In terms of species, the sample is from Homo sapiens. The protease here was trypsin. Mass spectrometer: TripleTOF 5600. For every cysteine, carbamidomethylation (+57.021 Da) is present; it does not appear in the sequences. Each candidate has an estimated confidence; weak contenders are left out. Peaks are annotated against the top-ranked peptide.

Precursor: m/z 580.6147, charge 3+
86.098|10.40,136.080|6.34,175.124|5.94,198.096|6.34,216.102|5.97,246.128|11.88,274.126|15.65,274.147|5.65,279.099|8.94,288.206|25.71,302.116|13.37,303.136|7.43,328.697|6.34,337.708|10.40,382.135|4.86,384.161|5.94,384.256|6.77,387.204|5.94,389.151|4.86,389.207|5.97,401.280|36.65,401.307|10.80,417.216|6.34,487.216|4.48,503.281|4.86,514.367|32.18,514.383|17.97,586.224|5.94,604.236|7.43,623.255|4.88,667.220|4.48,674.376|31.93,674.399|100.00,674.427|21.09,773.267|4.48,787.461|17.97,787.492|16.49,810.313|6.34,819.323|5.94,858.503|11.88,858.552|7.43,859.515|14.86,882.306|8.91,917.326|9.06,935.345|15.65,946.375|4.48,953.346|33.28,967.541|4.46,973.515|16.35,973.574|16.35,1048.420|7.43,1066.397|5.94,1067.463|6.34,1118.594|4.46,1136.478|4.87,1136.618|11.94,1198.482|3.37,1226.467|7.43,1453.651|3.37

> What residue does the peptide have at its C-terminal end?
Arginine, written R.

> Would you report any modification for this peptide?
No reportable modification.

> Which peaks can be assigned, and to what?
- imm. L/I, 86.098
- b3+, 216.102
- YD internal, 279.099
- y2+, 288.206
- DW internal, 302.116
- y5++, 337.708
- y3-NH3+, 384.256
- LCI internal, 387.204
- y3+, 401.280
- y4+, 514.367
- b6-H2O+, 586.224
- b6+, 604.236
- y5+, 674.399
- y6+, 787.492
- b9-H2O+, 935.345
- b9+, 953.346
- b10-H2O+, 1048.420
- y9-H2O+, 1118.594
- y9+, 1136.618
- a11+, 1198.482
- b11+, 1226.467

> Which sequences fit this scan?
* GSASDWYDALCILLR 99%

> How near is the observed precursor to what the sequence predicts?
By calculation the m/z is 580.6189, which means an error of -7.2 ppm.

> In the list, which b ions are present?
b3, b6, b9 and b11.

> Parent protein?
Ubiquitin carboxyl-terminal hydrolase 9X (USP9X, Q93008), residues 2065 to 2079.